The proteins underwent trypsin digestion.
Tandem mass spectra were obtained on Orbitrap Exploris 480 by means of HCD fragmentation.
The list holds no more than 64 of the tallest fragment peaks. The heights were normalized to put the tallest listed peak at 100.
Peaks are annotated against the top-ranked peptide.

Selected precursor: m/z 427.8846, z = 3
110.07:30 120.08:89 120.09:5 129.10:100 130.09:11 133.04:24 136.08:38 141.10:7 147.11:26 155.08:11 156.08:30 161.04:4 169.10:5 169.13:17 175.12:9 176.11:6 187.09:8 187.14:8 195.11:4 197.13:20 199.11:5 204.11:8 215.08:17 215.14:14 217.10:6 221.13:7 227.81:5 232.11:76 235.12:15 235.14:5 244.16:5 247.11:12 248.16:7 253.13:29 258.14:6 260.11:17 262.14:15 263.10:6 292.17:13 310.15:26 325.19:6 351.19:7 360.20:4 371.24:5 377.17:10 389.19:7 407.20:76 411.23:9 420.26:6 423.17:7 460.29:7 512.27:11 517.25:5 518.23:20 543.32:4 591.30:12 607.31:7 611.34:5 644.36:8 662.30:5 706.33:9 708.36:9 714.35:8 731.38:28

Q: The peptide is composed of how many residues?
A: A total of 11 residues.

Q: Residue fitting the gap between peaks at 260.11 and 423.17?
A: The peaks are 163.06 apart, matching tyrosine (Y) with residue mass 163.06.

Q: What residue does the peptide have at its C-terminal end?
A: Histidine (H)

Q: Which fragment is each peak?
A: immonium H at 110.07; a_1 at 133.04; immonium Y at 136.08; int(PG) at 155.08; y_1 at 156.08; int(PV-CO) at 169.13; int(PV) at 197.13; y_4++ at 204.11; a_2 at 232.11; y_2 at 253.13; b_2 at 260.11; int(YK) at 292.17; y_3 at 310.15; int(PVQ) at 325.19; y_4-H2O at 389.19; y_4 at 407.20; b_3 at 423.17; y_5-NH3 at 518.23; y_7-NH3 at 714.35; y_7 at 731.38

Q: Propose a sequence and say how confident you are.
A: C(cam)VYKPVQPGPH
Certainty: 99%

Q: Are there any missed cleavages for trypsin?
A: None were missed.

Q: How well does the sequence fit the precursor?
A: The error is -1.3 ppm relative to the theoretical m/z of 427.8851.

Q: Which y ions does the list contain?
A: y1, y2, y3, y4 and y7.

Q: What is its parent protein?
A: Filamin-B (Flnb, Q80X90), residues 416 to 426.